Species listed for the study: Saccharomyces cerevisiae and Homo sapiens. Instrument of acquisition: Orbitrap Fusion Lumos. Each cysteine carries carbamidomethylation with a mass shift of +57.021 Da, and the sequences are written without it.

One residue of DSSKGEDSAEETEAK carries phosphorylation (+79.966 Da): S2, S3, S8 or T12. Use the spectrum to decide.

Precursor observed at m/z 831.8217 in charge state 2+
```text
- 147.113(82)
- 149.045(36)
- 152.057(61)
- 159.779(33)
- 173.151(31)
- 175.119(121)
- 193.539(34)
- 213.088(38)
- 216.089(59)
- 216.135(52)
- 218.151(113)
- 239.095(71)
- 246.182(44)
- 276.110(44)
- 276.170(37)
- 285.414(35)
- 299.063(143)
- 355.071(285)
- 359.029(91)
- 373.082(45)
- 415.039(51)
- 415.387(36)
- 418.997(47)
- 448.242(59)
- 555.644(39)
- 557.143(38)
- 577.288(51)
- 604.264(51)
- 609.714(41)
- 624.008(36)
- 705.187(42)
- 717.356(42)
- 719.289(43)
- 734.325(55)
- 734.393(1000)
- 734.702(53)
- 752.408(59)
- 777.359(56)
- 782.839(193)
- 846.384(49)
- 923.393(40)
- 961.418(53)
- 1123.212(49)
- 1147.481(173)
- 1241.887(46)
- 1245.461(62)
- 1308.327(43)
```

Evidence: y4 at 448.242, y5 at 577.288 and y7 at 777.359. Fits S8. Does not fit T12. The ion evidence from b6 at 604.264, b7 at 719.289 and y11 at 1245.461 matches a modified S8 and not a modification on S3. b6 at 604.264, b7 at 719.289 and y11 at 1245.461 can be matched with the modification on S8, but not with it on S2. The peptide is DSSKGEDS[Phospho]AEETEAK; the site is S8.

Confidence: confident, 99%
Marked peaks: 147.113 [y1]; 218.151 [y2]; 448.242 [y4]; 577.288 [y5]; 604.264 [b6]; 719.289 [b7]; 777.359 [y7]; 782.839 [parent-H3PO4 2+]; 846.384 [y8-H3PO4]; 961.418 [y9-H3PO4]; 1147.481 [y11-H3PO4]; 1245.461 [y11]